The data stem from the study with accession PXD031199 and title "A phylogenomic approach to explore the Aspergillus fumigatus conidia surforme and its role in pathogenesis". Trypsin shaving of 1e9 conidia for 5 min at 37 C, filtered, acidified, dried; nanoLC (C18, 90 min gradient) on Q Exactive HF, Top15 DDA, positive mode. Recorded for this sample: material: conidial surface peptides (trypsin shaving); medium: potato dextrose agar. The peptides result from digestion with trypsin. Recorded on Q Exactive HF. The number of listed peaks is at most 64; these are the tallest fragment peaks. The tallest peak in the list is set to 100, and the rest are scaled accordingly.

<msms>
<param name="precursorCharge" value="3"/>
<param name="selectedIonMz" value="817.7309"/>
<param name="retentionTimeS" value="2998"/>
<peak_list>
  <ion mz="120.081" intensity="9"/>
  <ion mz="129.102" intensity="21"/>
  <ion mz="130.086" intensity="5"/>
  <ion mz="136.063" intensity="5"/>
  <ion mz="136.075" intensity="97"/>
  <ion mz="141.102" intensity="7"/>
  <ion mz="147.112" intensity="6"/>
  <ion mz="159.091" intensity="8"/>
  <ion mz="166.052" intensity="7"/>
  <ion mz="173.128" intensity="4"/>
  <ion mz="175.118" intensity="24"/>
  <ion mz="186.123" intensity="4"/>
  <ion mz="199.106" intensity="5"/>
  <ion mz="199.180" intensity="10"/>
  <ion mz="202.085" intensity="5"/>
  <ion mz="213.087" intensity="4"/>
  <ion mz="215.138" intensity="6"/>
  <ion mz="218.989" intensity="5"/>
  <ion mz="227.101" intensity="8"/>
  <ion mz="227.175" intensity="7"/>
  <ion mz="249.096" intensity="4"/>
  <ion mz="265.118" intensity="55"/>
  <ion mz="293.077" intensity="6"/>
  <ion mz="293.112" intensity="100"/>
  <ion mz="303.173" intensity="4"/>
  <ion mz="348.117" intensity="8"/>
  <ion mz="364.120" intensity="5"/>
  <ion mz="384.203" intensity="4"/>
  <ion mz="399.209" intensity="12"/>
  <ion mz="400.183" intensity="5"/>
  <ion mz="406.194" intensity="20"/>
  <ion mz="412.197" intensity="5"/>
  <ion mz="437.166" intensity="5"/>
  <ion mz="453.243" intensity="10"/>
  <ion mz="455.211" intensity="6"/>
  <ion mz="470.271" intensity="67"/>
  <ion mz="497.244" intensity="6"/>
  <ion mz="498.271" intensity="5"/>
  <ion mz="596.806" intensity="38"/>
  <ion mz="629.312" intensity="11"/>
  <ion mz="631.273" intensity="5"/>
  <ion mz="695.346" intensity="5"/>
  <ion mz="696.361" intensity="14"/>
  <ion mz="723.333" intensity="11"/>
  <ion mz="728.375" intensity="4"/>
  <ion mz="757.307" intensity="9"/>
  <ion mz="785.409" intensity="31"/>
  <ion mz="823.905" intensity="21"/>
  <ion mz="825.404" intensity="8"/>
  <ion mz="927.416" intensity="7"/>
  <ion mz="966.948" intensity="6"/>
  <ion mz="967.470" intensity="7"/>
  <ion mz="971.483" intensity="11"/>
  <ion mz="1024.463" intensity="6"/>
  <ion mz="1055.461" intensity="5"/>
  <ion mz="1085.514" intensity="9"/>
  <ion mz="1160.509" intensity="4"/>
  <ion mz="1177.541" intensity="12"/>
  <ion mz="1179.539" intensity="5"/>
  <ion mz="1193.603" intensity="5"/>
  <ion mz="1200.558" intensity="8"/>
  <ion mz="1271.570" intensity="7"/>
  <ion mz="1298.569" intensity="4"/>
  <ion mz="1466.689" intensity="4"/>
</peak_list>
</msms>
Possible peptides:
1. YELLGNDPELDPNREPEPPTR (confidence 90%)
Calculated mass: 2450.1714 Da
Mass error: -0.2 ppm
Measured neutral mass: 2450.171 Da
Peaks accounted for:
y(1): 175.118
y(4): 470.271
y(6): 696.361
y(7): 825.404
y(10)++: 596.806
y(14)++: 823.905
y(17)++: 966.948
b(2): 293.112
b(3): 406.194
y(4)-NH3: 453.243
a(2): 265.118
int PT: 199.106
int LL-CO: 199.180
int DP: 213.087
int PE: 227.101
int LL: 227.175
int LGND: 400.183
int DPEL: 455.211
int PNRE: 497.244
int PNREPE: 723.333
Y immonium: 136.075